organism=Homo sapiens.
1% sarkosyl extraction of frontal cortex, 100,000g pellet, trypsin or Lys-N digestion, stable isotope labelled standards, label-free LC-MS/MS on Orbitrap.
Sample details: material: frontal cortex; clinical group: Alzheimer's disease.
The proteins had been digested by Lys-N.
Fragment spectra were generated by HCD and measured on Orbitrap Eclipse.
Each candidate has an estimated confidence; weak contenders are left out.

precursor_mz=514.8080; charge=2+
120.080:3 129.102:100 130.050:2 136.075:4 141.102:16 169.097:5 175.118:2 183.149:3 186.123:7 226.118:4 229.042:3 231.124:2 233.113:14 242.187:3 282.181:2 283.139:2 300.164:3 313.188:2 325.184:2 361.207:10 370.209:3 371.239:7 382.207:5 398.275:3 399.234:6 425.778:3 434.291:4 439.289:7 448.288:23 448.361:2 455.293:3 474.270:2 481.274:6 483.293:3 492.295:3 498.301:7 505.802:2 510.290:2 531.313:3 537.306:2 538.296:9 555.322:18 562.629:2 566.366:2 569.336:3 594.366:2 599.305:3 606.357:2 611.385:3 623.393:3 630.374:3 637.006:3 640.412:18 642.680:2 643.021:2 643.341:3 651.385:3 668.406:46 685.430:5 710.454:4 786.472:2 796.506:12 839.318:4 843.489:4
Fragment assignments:
mz,ion
233.11,y2 +VD
361.21,y3 +K
531.31,y5 +GI
630.37,y6 +V
786.47,y8 +GV
843.49,y9 +G
186.12,b1 +(+57.02)-K
300.16,b3 +GG
399.23,b4 +V
498.30,b5 +V
555.32,b6 +G
668.41,b7 +I
796.51,b8 +K
448.29,b9(2+) +V
226.12,b2-17
283.14,b3-17
382.21,b4-17
481.27,b5-17
537.31,b6-18
538.30,b6-17
651.39,b7-17
439.29,b9-18(2+)
371.24,a4
640.41,a7
505.80,prec-18(2+)
242.19,internal IK
313.19,internal GGVV
398.28,internal VGIK
Proposed peptide: (+57.02)-KGGVVGIKVD
How sure: favoured, 75%
Competing matches: K(+57.02)GGVVGIKVD (outside chance, 10%)
Same sequence; the site is what is uncertain.
Protein: Fructose-bisphosphate aldolase A (ALDOA, P04075) | Location: 101-110 | Observed mass: 1027.601 Da